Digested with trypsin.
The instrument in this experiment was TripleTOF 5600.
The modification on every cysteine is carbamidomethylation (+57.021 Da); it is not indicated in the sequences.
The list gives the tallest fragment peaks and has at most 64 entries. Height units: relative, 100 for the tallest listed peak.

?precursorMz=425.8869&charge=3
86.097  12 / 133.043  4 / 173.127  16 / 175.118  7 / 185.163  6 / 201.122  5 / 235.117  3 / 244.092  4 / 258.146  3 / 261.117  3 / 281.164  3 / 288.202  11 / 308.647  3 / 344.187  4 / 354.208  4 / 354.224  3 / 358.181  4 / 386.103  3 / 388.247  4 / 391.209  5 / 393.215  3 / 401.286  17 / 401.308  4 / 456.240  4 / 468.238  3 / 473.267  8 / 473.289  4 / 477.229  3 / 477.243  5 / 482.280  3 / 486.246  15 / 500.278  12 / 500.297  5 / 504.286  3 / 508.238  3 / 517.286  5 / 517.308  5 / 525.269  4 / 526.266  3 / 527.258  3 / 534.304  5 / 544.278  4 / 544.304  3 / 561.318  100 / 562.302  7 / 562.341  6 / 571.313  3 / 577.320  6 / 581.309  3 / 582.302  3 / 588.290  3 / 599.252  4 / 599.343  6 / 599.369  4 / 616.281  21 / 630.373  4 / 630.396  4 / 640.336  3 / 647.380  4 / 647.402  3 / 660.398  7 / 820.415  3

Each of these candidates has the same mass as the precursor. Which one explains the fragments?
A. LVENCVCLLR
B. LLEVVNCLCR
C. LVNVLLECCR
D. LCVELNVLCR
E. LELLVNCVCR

A. How many b and y ions does each candidate match? 8 for A, 1 for B, 1 for C, 1 for D and 1 for E.

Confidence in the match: firm
What each peak is: 86.097 -> imm. L/I; 133.043 -> imm. C(cam); 175.118 -> y1+; 185.163 -> a2+; 244.092 -> internal EN; 281.164 -> y4++; 288.202 -> y2+; 401.286 -> y3+; 456.240 -> b4+; 561.318 -> y4+; 599.252 -> b5-NH3+; 616.281 -> b5+; 820.415 -> y6+